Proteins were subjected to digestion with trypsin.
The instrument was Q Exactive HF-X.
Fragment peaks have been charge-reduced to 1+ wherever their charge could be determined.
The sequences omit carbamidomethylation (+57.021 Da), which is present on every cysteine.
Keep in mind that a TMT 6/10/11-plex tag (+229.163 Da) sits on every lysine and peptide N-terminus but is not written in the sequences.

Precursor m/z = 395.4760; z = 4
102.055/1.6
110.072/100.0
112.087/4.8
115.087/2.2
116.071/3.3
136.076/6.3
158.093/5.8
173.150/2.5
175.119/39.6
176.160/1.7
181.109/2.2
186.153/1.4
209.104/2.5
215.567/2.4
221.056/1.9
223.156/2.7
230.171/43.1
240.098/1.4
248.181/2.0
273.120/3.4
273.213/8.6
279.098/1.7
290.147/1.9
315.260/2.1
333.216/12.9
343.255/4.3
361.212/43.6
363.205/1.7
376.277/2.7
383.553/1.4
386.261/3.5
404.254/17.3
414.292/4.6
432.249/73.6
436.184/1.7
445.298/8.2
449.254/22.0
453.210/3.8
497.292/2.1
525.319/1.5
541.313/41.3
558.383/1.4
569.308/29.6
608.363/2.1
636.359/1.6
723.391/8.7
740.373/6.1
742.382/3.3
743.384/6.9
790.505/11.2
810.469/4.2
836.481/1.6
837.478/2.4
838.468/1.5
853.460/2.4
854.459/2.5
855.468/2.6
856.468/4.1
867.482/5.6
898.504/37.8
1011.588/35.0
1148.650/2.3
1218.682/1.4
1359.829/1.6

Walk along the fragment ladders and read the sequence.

Neutral precursor mass: 1577.875 Da, from m/z 395.4760 at charge 4+.

With water plus a proton (19.018) as the starting point, the y ladder from the C-terminus reads:
y1 175.119: +156.101 = R
y2 290.147: +115.028 = D
y3 453.210: +163.063 = Y
y4 810.469: +357.259 = K(+229.16)
y? 1218.682: +408.213 = a stretch of undetermined residues
Final y -> MH+: 360.20 = M with the terminal +229.16

b ladder, starting at 1.007 for a proton, read from the N-terminus:
b1 361.212: +360.205 = M with the terminal +229.16
b2 432.249: +71.037 = A
b3 569.308: +137.059 = H

Given the precursor mass, the b ion at 569.308 and the y ion at 810.469 break bonds that are 200.11 apart: maybe L/I + S, or T + V; order not shown

What the steps support is MAH[200.11]KYDR; they leave the rest open.

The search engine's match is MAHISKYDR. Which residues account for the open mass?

200.11: IS, 200.116 by calculation
The whole peptide comes to 1577.875 Da, against 1577.875 measured.

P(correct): 99%
Ion assignments: 110.07: H immonium, 112.09: R-NH3 immonium, 136.08: Y immonium, 158.09: y1-NH3, 175.12: y1, 181.11: int(AH-CO), 209.10: int(AH), 230.17: tag ion, 273.12: y2-NH3, 279.10: int(YD), 290.15: y2, 333.22: a1, 361.21: b1, 404.25: a2, 432.25: b2, 436.18: y3-NH3, 445.30: int(SK), 449.25: y5++, 453.21: y3, 541.31: a3, 558.38: int(ISK), 569.31: b3, 608.36: int(SKY), 636.36: int(KYD), 723.39: int(SKYD), 810.47: y4, 1218.68: y8